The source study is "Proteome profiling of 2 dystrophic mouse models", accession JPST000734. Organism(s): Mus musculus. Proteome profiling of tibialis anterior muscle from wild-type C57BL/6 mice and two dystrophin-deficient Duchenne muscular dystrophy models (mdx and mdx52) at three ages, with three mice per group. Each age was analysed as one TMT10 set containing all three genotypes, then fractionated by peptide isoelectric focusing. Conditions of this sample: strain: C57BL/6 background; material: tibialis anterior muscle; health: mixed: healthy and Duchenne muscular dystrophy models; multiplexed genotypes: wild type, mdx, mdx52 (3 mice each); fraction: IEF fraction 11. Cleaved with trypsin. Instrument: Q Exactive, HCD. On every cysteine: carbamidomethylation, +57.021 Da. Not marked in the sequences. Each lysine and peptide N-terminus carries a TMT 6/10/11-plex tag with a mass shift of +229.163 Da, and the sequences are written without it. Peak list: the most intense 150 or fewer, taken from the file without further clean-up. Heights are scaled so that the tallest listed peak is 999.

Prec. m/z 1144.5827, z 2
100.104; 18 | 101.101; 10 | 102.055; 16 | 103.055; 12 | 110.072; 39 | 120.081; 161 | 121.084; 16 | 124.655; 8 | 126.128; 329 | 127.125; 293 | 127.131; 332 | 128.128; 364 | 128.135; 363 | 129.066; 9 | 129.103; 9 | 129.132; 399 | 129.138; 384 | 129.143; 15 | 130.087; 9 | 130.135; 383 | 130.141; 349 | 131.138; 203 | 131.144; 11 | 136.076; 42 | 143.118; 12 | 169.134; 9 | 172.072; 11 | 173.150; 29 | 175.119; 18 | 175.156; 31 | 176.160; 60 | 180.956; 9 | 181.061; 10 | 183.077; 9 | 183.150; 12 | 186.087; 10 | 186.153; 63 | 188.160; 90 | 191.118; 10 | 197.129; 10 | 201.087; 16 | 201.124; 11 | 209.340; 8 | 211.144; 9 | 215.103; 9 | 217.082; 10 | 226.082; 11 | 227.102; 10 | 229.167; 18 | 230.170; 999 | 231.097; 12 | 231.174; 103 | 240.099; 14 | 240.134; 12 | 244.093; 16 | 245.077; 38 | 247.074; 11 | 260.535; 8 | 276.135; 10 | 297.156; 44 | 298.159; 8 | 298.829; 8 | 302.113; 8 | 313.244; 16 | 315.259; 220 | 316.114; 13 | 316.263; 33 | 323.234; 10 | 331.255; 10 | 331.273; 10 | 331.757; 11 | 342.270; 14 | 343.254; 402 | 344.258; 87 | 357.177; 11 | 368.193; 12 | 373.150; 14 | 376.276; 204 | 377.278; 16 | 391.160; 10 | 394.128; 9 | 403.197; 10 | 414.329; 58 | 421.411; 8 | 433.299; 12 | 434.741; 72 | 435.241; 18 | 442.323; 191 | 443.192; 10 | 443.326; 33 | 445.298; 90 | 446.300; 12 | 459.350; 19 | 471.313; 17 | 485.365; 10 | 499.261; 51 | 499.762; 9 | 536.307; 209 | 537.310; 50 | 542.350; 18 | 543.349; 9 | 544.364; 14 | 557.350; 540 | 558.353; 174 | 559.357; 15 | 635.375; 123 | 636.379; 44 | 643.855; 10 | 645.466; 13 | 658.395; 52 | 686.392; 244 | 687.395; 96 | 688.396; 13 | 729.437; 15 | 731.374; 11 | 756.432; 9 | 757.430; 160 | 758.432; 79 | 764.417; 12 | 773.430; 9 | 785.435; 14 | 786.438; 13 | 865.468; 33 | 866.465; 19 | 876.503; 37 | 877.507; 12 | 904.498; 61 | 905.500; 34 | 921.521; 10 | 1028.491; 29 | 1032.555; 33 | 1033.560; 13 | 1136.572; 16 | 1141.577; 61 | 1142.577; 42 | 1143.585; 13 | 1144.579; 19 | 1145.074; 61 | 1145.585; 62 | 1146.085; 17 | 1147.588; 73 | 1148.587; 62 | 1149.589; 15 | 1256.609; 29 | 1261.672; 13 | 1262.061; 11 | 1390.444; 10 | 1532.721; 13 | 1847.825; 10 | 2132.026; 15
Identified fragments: y1 +K at 376.28 | y2 +C at 536.31 | y3 +V at 635.38 | y4 +E at 764.42 | y5 +T at 865.47 | y6 +M(+31.99) at 1028.49 | y7 +L at 1141.58 | y8 +D at 1256.61 | b1 +L at 343.25 | b2 +V at 442.32 | b3 +D at 557.35 | b4 +E at 686.39 | b5 +A at 757.43 | b6 +F at 904.50 | b7 +Q at 1032.56 | b8 +D at 1147.59 | a1 at 315.26 | a2 at 414.33 | a4 at 658.40 | a5 at 729.44 | a6 at 876.50 | p(2+) at 1144.58 | int EA-H2O at 183.08 | int EA at 201.09 | int VD at 215.10 | int DE-CO at 217.08 | int TE at 231.10 | int QD at 244.09 | int DE at 245.08 | int FQ at 276.14 | int DEA at 316.11 | int QDL at 357.18 | int FQD at 391.16 | int M(+31.99)TE at 394.13 | Imm-E at 102.06 | Imm-F at 120.08 | whole tag at 230.17 | tag reporter at 126.13 | tag reporter at 127.13 | tag reporter at 127.13 | tag reporter at 128.13 | tag reporter at 128.14 | tag reporter at 129.13 | tag reporter at 129.14 | tag reporter at 129.14 | tag reporter at 130.14 | tag reporter at 130.14 | tag reporter at 131.14 | tag reporter at 131.14 | Imm-F isotope at 121.08 | whole tag isotope at 231.17 | a1 isotope at 316.26 | b1 isotope at 344.26 | y1 isotope at 377.28 | b2 isotope at 443.33 | y2 isotope at 537.31 | b3 isotope at 558.35 | b3 2nd isotope at 559.36 | y3 isotope at 636.38 | b4 isotope at 687.40 | b4 2nd isotope at 688.40 | b5 isotope at 758.43 | y5 isotope at 866.47 | a6 isotope at 877.51 | b6 isotope at 905.50 | b7 isotope at 1033.56 | y7 isotope at 1142.58 | y7 2nd isotope at 1143.59 | b8 isotope at 1148.59 | b8 2nd isotope at 1149.59
Assignment: LVDEAFQDLM(+31.99)TEVCK [90%]
Mods: dioxidation on M10
Molecular formula: C93[13C]8H164N20[15N]2O33S2
Theoretical neutral mass: 2287.1482 Da
Mass error: +1.2 ppm
Bonds covered: 14 of 14
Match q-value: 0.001
Species: Mus musculus